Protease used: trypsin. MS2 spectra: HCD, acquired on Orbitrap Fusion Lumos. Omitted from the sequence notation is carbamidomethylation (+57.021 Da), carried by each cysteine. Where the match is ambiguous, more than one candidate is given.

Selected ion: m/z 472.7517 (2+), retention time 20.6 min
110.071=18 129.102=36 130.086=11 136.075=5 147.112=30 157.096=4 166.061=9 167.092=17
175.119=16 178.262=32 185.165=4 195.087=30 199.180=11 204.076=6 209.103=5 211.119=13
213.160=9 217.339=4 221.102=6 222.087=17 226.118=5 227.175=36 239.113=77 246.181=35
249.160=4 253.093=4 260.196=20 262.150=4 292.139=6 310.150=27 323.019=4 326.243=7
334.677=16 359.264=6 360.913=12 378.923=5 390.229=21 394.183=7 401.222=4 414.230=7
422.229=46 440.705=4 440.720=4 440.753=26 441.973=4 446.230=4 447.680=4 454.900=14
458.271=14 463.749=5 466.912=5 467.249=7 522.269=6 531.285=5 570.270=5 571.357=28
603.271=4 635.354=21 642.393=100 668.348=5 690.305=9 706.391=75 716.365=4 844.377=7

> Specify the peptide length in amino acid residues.
Residues: 8.

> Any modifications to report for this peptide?
Yes, record oxidation on M5.

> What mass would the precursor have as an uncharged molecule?
943.489 Da = 2 × (m/z − 1.00728).

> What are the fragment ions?
H immonium: 110.071
y1: 175.119
a2: 211.119
b2-H2O: 221.102
b2: 239.113
y2: 262.150
b3-H2O: 292.139
b3: 310.150
y7-CH4SO++: 390.229
y7++: 422.229
precursor-CH4SO++: 440.753
y4-CH4SO: 458.271
precursor-H2O++: 463.749
y4: 522.269
b5: 570.270
y5-CH4SO: 571.357
y5: 635.354
y6-CH4SO: 642.393
y6: 706.391

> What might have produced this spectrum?
THAIM[Oxidation]ISR
Confidence: confident, 99%